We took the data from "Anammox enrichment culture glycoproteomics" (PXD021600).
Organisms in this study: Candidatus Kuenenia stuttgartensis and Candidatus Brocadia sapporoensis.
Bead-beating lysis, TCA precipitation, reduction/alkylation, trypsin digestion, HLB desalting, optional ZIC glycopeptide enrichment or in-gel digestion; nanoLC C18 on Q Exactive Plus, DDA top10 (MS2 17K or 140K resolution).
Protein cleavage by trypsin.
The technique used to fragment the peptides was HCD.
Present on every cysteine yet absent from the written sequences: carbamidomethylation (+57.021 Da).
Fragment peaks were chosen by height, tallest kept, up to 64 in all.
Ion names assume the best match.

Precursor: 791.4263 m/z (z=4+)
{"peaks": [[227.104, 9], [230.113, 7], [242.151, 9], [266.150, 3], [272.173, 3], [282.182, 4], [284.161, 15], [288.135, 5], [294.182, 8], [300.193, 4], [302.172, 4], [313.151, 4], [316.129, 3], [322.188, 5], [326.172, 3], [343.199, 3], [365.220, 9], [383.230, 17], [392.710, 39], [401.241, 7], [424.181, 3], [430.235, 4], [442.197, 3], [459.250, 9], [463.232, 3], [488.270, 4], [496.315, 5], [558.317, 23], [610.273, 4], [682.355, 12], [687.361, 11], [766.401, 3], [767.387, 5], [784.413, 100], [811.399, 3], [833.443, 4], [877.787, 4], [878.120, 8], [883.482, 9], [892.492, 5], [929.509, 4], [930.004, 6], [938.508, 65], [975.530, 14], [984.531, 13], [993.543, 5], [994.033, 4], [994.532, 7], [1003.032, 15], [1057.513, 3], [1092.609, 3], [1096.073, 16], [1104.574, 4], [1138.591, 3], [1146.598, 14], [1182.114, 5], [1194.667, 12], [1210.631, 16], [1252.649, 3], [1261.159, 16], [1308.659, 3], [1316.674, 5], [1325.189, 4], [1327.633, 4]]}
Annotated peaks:
y2 +FR: 322.188
y3 +H: 459.250
y4 +V: 558.317
y5 +E: 687.361
y6 +P: 784.413
y6++: 392.710
y7 +V: 883.482
y8 +T: 984.531
y10 +PL: 1194.667
y14++: 833.443
y16++ +PL: 938.508
y17++ +E: 1003.032
y18++ +W: 1096.073
y19++ +T: 1146.598
y20++ +A: 1182.114
y21++ +G: 1210.631
y22++ +T: 1261.159
y23++ +Q: 1325.189
b3 +VIS: 300.193
b4 +T: 401.241
y6-H2O: 766.401
y6-NH3: 767.387
y16-H2O++: 929.509
y16-NH3++: 930.004
y17-H2O++: 994.033
y23-NH3++: 1316.674
b3-H2O: 282.182
b4-H2O: 383.230
b5-H2O: 496.315
int(EP): 227.104
int(QT): 230.113
int(IQ): 242.151
int(IST-H2O): 284.161
int(TW): 288.135
int(IST): 302.172
int(WE): 316.129
int(VPE): 326.172
int(TIQ): 343.199
int(STIQ): 430.235
int(PEVH): 463.232
int(PLGREE): 682.355
y17-H2O++ isotope: 994.532
First choice: VISTIQTGATWEPLGREEPLTVPEVHFR
Confidence: very high
PTMs: none; Elemental formula: C143H224N38O43; Theoretical neutral mass: 3161.6509 Da; Matched intensity: 84%; Bonds covered: 19 of 27